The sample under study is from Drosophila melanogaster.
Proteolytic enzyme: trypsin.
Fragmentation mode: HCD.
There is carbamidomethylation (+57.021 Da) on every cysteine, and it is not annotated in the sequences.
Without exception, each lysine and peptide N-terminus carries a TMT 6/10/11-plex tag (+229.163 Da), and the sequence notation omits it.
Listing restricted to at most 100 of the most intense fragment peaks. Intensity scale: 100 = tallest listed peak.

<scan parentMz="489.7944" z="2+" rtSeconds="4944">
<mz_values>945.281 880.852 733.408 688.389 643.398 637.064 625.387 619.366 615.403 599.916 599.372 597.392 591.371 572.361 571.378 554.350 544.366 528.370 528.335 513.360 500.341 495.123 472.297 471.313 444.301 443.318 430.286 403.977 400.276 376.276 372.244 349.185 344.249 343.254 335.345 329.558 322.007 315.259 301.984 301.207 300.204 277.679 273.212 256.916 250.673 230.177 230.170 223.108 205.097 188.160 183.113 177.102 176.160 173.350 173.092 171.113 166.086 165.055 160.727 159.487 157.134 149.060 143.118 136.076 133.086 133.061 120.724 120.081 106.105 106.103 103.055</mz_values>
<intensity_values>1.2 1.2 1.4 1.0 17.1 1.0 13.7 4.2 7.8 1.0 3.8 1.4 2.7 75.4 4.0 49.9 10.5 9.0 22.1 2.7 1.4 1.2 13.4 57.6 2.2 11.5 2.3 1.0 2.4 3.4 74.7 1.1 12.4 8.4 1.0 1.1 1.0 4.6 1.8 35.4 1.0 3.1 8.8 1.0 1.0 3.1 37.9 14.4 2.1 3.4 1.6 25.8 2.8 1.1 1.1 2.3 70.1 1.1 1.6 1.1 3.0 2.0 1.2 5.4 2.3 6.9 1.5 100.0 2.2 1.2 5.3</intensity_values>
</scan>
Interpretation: AAVTAIGF
Posterior probability: 0.99
Elemental formula: C43[13C]4H76N9[15N]O12; Error: -0.6 ppm; Matched intensity: 77%; Backbone bonds with an ion: 7 of 7; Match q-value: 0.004; Protein's organism: Drosophila melanogaster; Cleavage: one end was not made by the enzyme; Order not fixed by the main ion series: none
Ion assignments:
166.086,y1 +F
223.108,y2 +G
301.207,b1 +A
372.244,b2 +A
471.313,b3 +V
572.361,b4 +T
643.398,b5 +A
205.097,y2-H2O
554.350,b4-H2O
625.387,b5-H2O
273.212,a1
344.249,a2
443.318,a3
544.366,a4
615.403,a5
143.118,int. AV-CO
171.113,int. AV
173.092,int. TA
120.081,immonium F
230.170,intact tag